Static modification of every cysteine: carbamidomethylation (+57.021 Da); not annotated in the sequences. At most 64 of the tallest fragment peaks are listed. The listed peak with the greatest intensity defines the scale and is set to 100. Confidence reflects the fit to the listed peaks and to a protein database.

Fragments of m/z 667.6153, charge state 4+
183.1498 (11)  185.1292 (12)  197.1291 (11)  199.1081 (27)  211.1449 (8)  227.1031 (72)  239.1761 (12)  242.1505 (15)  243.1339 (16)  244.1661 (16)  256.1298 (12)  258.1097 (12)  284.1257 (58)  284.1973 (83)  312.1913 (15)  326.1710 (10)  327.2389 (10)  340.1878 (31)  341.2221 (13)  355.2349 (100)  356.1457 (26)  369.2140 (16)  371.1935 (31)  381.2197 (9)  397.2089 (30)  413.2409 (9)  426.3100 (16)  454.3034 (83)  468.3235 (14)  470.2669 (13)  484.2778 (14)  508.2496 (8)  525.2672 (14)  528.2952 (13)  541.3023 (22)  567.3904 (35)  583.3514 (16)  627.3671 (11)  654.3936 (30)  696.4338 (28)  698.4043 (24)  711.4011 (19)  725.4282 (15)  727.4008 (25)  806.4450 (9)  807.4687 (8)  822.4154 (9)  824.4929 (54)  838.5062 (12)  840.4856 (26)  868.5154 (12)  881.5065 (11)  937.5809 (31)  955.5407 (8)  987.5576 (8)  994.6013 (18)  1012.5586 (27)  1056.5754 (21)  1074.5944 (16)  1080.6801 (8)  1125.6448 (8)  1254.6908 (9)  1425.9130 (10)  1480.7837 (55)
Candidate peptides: {"KLGAELDLFSIPEELGSGLAVFHPK": "99%"}
Modifications: none
Calculated monoisotopic mass: 2666.4320 Da
Cleavages seen: 14 of 24
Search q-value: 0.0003
From protein: Threonine--tRNA ligase (thrS1, A0ABY3ZA50)
Taxon: Streptomyces rimosus
Observed mass: 2666.432 Da
Order not shown by the fragments: K1-D7, P12-E13, G18-L19, F22-H23, P24-K25
Fragment matches: 242.1505 [int(LGA)] | 244.1661 [y2] | 258.1097 [int(GAE)] | 284.1973 [int(LAV)] | 340.1878 [int(IPE)] | 341.2221 [int(GLAV)] | 356.1457 [int(PEE)] | 371.1935 [int(LGAE)] | 528.2952 [y4] | 627.3671 [y5] | 698.4043 [y6] | 727.4008 [b7] | 840.4856 [b8] | 868.5154 [y8] | 955.5407 [y9] | 987.5576 [b9] | 1012.5586 [y10] | 1056.5754 [b10-H2O] | 1074.5944 [b10] | 1125.6448 [y11] | 1254.6908 [y12] | 1480.7837 [y14]

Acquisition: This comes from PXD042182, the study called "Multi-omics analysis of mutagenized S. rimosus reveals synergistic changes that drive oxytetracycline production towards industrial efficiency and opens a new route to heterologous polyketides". This one is from Streptomyces rimosus subsp. rimosus. Experimental condition: material: cells. Cleaved with trypsin. The spectra were recorded on Q Exactive HF. Note that fragments of known charge are reported as if singly charged.